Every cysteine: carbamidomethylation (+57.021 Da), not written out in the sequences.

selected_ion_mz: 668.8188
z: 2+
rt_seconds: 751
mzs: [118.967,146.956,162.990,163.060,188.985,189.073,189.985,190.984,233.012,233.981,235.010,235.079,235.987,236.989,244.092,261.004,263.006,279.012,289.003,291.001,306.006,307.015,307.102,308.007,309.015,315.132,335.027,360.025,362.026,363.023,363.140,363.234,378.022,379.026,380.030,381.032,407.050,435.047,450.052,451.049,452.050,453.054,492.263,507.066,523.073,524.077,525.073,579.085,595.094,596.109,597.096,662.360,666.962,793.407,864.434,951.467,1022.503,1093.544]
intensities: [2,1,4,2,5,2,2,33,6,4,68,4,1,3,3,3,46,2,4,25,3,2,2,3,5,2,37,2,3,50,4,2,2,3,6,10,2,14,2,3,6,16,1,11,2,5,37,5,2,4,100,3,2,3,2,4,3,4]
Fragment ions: 1093.544 y(11) | 951.467 y(9) | 1022.503 y(10) | 662.360 y(6) | 244.092 b(2) | 793.407 y(7) | 315.132 b(3) | 864.434 y(8) | 492.263 y(4)
Proposed sequence: DQAASAMGIYGPR 0.90
Molecular formula: C56H89N17O19S; Monoisotopic mass: 1335.6241 Da; Residues whose order the peaks leave open: D1-Q2, G8-I9, Y10-R13

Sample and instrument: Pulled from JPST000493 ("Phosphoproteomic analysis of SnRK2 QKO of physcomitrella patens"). enzyme=trypsin. Recorded on TripleTOF 5600.